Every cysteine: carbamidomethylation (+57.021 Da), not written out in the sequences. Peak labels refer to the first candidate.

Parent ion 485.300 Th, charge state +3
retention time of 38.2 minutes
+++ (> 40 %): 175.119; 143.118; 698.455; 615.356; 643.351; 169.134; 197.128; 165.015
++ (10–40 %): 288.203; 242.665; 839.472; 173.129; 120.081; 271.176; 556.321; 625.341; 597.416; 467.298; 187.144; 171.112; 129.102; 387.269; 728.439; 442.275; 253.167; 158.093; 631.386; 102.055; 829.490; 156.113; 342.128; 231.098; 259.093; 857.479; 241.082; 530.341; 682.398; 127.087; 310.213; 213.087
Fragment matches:
175.119 y1 +R
288.203 y2 +L
387.269 y3 +V
242.665 y4(2+) +P
698.455 y6 +TL
442.275 b4
556.321 b5 +N
643.351 b6 +S
857.479 b8 +LT
158.093 y1-17
271.176 y2-17
467.298 y4-17
253.167 b2-17
127.087 b2-17(2+)
625.341 b6-18
839.472 b8-18
631.386 b12-18(2+)
615.356 a6
829.490 a8
169.134 internal PV-28
197.128 internal PV
310.213 internal LPV
Match: IRTANSLTLPVLR (confidence 0.99)
Elemental formula: C64H116N20O18; Calculated monoisotopic mass: 1452.8776 Da; Backbone bonds with an ion: 9 of 12; Order not shown by the fragments: I1-A4

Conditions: Proteins were proteolysed with trypsin. Fragmentation type: HCD.